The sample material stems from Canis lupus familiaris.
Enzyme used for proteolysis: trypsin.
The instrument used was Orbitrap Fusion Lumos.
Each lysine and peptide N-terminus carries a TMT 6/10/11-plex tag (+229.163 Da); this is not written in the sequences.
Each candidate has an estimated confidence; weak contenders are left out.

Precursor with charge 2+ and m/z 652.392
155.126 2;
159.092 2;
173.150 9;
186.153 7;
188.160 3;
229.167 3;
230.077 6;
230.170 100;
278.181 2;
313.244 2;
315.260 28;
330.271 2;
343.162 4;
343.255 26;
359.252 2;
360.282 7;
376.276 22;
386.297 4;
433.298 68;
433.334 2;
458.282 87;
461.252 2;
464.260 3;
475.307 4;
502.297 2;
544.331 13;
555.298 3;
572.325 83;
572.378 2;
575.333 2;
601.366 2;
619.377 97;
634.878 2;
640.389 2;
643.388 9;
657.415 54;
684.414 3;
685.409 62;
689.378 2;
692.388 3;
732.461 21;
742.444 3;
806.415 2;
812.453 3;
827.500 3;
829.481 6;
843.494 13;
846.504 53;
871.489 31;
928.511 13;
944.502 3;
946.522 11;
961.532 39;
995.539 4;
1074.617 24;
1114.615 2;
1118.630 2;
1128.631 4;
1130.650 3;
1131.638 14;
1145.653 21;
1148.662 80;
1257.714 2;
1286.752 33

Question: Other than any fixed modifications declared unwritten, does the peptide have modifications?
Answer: No.

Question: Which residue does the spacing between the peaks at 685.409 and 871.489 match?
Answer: The separation is 186.080, consistent with tryptophan (W) at residue mass 186.079.

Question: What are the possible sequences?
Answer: LDNIWGK
Confidence: near certain
Alternatives: none close

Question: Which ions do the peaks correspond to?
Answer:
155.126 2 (unknown);
159.092 2 (immonium W);
173.150 9 (unknown);
186.153 7 (unknown);
188.160 3 (unknown);
229.167 3 (unknown);
230.077 6 (DN internal);
230.170 100 (tag ion);
278.181 2 (unknown);
313.244 2 (unknown);
315.260 28 (a1);
330.271 2 (unknown);
343.162 4 (DNI internal);
343.255 26 (b1);
359.252 2 (y1-17);
360.282 7 (unknown);
376.276 22 (y1);
386.297 4 (unknown);
433.298 68 (y2);
433.334 2 (unknown);
458.282 87 (b2);
461.252 2 (unknown);
464.260 3 (unknown);
475.307 4 (unknown);
502.297 2 (unknown);
544.331 13 (a3);
555.298 3 (b3-17);
572.325 83 (b3);
572.378 2 (unknown);
575.333 2 (unknown);
601.366 2 (y3-18);
619.377 97 (y3);
634.878 2 (unknown);
640.389 2 (unknown);
643.388 9 (prec-18(2+));
657.415 54 (a4);
684.414 3 (unknown);
685.409 62 (b4);
689.378 2 (unknown);
692.388 3 (unknown);
732.461 21 (y4);
742.444 3 (unknown);
806.415 2 (unknown);
812.453 3 (unknown);
827.500 3 (unknown);
829.481 6 (y5-17);
843.494 13 (a5);
846.504 53 (y5);
871.489 31 (b5);
928.511 13 (b6);
944.502 3 (y6-17);
946.522 11 (unknown);
961.532 39 (y6);
995.539 4 (unknown);
1074.617 24 (unknown);
1114.615 2 (unknown);
1118.630 2 (unknown);
1128.631 4 (unknown);
1130.650 3 (unknown);
1131.638 14 (unknown);
1145.653 21 (unknown);
1148.662 80 (unknown);
1257.714 2 (unknown);
1286.752 33 (unknown)